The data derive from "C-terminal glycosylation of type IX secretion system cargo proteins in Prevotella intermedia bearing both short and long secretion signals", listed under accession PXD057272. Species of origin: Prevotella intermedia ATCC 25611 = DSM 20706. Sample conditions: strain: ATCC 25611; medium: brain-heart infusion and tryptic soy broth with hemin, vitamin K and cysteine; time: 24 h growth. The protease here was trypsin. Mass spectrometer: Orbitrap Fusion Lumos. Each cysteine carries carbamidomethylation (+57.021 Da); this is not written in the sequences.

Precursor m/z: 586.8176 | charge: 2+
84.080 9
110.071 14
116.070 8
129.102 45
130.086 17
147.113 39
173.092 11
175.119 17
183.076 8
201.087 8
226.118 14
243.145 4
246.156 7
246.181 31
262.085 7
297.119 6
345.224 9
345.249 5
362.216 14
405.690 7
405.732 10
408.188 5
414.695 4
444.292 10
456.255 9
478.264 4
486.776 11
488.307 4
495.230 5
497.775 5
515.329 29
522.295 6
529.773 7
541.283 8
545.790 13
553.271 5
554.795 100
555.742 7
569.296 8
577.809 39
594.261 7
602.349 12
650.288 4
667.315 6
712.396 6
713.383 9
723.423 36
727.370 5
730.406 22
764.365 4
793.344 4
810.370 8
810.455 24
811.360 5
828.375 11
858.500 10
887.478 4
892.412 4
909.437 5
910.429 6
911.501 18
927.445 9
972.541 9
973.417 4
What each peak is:
84.080  Imm-K-17
129.102  y1-18
130.086  y1-17
147.113  y1
173.092  a2
183.076  b2-18
201.087  b2
243.145  internal NK
246.181  y2
297.119  b3-18
345.249  y3
405.690  b7-18^2+
414.695  b7^2+
478.264  y8-17^2+
486.776  y8^2+
488.307  y4
522.295  y9^2+
553.271  b5-18
577.809  precursor-18^2+
602.349  y5
667.315  b6-18
712.396  y6-18
713.383  y6-17
730.406  y6
810.370  b7-18
811.360  b7-17
828.375  b7
858.500  y7
909.437  b8-18
910.429  b8-17
927.445  b8
972.541  y8
Peptide call: EANKQNE(me)VVK
ID confidence: 0.90
Calculated monoisotopic mass: 1171.6197 Da
Precursor mass error: +0.8 ppm
Explained intensity: 48%
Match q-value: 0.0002
Species: Prevotella intermedia
Stretches of unproven order: none